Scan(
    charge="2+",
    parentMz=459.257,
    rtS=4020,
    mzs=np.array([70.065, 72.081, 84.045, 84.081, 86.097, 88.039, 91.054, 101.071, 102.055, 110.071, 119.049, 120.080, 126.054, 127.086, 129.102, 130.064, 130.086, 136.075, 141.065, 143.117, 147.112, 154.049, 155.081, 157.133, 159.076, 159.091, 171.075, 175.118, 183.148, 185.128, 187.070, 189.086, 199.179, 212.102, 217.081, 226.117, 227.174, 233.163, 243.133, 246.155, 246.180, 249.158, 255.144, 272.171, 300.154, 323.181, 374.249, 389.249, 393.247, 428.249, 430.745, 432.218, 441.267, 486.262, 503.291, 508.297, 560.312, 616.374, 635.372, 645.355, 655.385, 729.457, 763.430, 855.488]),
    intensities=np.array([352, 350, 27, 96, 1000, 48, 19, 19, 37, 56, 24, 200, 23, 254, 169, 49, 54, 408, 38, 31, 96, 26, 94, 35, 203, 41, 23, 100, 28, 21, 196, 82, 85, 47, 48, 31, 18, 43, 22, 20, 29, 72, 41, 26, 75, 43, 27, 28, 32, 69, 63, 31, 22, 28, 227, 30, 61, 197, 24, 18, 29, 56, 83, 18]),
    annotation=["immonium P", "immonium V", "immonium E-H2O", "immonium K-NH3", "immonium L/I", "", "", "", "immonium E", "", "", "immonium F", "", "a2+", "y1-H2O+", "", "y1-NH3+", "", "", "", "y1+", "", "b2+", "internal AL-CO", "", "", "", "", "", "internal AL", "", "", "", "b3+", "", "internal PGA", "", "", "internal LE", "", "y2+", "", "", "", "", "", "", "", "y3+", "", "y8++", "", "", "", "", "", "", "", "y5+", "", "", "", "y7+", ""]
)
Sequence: GPGALEFVK
Confidence: 99%
Competing matches: n/a
Explained intensity: 53%; Bonds covered: 7 of 8; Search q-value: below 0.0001; From protein: Actin-related protein 2/3 complex subunit (zgc:86896, A0A671UDP1); Taxon: Sparus aurata; Order taken from the database: L5-E6

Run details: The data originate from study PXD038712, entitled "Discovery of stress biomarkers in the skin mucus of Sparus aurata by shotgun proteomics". Taxonomy: Sparus aurata. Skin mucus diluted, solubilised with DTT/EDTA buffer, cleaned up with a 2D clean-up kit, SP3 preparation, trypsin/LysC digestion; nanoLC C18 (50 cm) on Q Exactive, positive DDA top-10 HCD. Sample conditions: material: skin mucus; treatment: hypoxia. Enzyme used for proteolysis: trypsin. Spectrometer: Q Exactive.